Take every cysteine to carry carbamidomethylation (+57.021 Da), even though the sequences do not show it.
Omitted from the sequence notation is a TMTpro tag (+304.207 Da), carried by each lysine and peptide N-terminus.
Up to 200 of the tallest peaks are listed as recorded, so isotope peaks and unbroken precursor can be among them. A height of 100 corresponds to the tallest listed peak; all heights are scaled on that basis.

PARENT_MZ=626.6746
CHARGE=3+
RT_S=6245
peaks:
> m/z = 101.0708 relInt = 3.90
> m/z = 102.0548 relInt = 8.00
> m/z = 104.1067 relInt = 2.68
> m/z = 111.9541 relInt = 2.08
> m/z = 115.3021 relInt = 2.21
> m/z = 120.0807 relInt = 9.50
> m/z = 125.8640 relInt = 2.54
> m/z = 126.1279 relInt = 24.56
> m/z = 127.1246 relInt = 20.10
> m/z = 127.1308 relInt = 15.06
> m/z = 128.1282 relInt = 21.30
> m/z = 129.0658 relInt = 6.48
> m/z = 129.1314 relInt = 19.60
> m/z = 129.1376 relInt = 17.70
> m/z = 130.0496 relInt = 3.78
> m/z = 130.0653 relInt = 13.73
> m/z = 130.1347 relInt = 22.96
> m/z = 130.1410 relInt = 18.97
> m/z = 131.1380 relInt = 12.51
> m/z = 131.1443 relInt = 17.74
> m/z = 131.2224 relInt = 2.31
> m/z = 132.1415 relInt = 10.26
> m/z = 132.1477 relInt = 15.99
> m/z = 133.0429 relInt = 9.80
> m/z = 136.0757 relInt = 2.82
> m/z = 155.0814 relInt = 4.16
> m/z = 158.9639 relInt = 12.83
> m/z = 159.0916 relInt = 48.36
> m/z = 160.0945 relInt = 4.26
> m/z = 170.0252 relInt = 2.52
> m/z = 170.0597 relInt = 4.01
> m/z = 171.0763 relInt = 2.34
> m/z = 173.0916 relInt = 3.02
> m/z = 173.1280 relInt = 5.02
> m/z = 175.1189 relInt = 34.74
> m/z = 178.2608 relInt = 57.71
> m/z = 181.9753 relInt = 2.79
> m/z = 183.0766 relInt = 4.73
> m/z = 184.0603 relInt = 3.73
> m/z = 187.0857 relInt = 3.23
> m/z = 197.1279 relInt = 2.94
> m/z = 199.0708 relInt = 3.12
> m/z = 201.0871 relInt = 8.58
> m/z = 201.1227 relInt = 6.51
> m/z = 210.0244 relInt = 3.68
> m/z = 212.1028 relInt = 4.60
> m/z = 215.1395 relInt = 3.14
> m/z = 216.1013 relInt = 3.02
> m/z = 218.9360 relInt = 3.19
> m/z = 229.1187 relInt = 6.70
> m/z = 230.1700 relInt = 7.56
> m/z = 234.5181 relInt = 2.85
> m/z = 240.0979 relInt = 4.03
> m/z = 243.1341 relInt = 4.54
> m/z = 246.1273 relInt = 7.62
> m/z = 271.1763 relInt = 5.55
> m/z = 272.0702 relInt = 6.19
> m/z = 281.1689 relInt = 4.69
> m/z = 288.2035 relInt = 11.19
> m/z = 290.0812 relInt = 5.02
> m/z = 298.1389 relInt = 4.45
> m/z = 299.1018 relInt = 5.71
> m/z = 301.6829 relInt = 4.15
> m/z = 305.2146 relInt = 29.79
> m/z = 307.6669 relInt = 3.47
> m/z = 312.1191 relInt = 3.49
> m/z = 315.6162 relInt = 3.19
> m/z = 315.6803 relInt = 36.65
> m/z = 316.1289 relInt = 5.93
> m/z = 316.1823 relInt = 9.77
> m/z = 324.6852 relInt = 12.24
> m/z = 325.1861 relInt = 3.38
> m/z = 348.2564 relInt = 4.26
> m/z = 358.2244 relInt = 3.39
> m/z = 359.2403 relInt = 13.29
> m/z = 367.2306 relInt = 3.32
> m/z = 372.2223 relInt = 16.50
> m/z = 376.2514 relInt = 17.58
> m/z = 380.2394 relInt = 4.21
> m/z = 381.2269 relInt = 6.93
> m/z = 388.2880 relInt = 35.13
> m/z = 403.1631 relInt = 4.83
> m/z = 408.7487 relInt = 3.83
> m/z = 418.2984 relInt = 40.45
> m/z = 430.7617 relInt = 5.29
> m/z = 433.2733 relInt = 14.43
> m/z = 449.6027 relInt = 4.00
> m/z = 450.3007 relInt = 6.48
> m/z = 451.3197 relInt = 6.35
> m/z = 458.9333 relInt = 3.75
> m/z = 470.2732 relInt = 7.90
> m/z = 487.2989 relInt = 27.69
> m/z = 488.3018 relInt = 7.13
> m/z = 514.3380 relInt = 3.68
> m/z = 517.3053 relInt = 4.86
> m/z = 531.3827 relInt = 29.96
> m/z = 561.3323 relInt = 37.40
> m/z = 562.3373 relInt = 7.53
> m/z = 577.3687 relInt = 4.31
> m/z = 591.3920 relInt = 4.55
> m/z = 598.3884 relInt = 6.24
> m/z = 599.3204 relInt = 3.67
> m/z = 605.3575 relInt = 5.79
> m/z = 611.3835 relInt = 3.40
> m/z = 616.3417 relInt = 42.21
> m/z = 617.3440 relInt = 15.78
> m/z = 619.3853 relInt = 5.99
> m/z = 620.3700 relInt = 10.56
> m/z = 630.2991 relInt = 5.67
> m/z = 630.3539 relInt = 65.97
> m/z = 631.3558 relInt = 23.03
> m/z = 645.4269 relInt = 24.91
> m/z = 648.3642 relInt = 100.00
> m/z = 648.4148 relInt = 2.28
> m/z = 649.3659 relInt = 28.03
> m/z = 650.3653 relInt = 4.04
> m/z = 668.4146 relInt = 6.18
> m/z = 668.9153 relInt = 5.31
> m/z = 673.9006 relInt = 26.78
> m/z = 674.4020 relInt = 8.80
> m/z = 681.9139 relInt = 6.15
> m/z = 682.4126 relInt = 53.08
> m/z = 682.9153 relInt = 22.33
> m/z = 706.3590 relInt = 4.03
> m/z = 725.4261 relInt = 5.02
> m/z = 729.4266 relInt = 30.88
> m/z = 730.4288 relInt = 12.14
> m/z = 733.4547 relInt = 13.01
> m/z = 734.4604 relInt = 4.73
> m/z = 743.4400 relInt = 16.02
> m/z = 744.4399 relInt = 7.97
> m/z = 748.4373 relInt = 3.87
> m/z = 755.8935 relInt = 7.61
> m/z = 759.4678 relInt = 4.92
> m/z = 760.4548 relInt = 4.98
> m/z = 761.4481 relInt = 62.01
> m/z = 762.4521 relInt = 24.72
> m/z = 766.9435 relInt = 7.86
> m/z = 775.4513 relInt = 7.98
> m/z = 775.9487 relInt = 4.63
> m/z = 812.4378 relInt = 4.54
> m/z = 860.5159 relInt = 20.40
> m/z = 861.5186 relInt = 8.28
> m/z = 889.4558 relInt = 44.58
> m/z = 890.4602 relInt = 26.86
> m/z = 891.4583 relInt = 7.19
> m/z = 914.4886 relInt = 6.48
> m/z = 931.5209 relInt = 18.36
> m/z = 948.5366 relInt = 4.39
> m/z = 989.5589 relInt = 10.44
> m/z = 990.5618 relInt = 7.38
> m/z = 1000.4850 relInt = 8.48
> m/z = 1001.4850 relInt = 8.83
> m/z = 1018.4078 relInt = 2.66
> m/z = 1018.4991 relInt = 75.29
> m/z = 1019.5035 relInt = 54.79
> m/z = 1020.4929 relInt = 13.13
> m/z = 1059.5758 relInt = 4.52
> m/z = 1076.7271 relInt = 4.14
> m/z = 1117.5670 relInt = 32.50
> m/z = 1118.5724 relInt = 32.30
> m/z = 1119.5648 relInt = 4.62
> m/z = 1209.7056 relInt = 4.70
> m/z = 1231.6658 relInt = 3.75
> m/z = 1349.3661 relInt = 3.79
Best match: AGQSLVECLEQALR
How sure: secure, 99%
Mods: only the fixed ones
Intensity explained: 61%
Bond coverage: 13 of 13
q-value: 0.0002
Source protein: Ectonucleoside triphosphate diphosphohydrolase 2 (Entpd2, O55026)
Location: 92-105
Protein's organism: Mus musculus
What each peak is: 175.12 y1 | 288.20 y2 | 359.24 y3 | 487.30 y4 | 616.34 y5 | 729.43 y6 | 889.46 y7 | 1018.50 y8 | 1117.57 y9 | 376.25 b1 | 433.27 b2 | 561.33 b3 | 648.36 b4 | 761.45 b5 | 860.52 b6 | 989.56 b7 | 271.18 y2-NH3 | 470.27 y4-NH3 | 599.32 y5-NH3 | 1000.49 y8-H2O | 630.35 b4-H2O | 743.44 b5-H2O | 348.26 a1 | 620.37 a4 | 733.45 a5 | 173.13 int(SL-CO) | 201.12 int(SL) | 215.14 int(LE-CO) | 229.12 int(VE) | 243.13 int(LE) | 272.07 int(EC-H2O) | 290.08 int(EC) | 403.16 int(ECL) | 101.07 imm. Q | 102.05 imm. E | 133.04 imm. C(cam) | 305.21 cleaved tag | 126.13 reporter | 127.12 reporter | 127.13 reporter | 128.13 reporter | 129.13 reporter | 129.14 reporter | 130.13 reporter | 130.14 reporter | 131.14 reporter | 131.14 reporter | 132.14 reporter | 132.15 reporter | 488.30 y4 isotope | 562.34 b3 isotope | 617.34 y5 isotope | 631.36 b4-H2O isotope | 649.37 b4 isotope | 650.37 b4 2nd isotope | 730.43 y6 isotope | 734.46 a5 isotope | 744.44 b5-H2O isotope | 762.45 b5 isotope | 861.52 b6 isotope | 890.46 y7 isotope | 891.46 y7 2nd isotope | 990.56 b7 isotope | 1001.49 y8-H2O isotope | 1019.50 y8 isotope | 1118.57 y9 isotope

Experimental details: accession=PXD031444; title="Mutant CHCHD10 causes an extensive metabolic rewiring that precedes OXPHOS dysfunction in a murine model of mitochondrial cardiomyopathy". Derived from Mus musculus. Sample conditions: material: heart. For digestion, trypsin was used. Spectra were recorded on Orbitrap Fusion Lumos using HCD fragmentation.